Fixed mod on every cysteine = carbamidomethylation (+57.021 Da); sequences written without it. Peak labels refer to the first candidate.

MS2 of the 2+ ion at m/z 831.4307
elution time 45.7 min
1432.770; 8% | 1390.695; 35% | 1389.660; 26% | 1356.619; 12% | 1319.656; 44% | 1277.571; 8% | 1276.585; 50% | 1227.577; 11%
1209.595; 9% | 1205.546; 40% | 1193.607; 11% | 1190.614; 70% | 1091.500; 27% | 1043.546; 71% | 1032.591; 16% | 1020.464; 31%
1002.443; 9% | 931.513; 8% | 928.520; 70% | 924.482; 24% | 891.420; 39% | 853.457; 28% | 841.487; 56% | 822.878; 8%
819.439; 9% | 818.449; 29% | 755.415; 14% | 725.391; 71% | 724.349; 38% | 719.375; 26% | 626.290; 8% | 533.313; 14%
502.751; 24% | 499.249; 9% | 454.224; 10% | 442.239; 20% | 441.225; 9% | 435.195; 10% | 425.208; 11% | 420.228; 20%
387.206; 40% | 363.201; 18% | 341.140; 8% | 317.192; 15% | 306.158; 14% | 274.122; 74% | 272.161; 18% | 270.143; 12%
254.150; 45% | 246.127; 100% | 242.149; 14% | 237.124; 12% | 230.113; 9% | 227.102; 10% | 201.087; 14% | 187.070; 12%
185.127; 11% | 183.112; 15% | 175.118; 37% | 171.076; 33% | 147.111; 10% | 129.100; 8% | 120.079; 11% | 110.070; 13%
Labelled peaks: 120.079 immonium F; 175.118 y1; 254.150 b3-H2O; 272.161 b3; 317.192 y3; 454.224 b5-H2O; 841.487 y8; 928.520 y9; 1043.546 y10; 1190.614 y11; 1319.656 y12; 1390.695 y13
Ranked matches:
* GTIAEFDSPSNLIAAR (0.99)
Modified residues: none
Chemical formula: C72H116N20O25
Calculated monoisotopic mass: 1660.8420 Da
Precursor error: +2.9 ppm
Matched intensity: 30%
Backbone bonds with an ion: 8 of 15
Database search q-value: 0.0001
Protein match: Multidrug resistance-associated protein 1 (ABCC3, F1N3Y6)
Protein positions: 1501-1516
Taxon: Bos taurus
Observed mass: 1660.847 Da
Residues whose order the peaks leave open: G1-I3, P9-I13
Probably mixed in: CLLANAEGDGELCIK (2+, m/z 831.89): 274.122 b2; 387.206 b3; 420.228 y3; 533.313 y4; 719.375 y6; 891.420 y8; 1020.464 y9; 1091.500 y10; 1205.546 y11; 1276.585 y12; 1389.660 y13

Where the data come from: Organism(s): Bos taurus. Recorded for this sample: strain: Holstein; material: rumen epithelium. The protease here was trypsin. Setup: Q Exactive HF, HCD.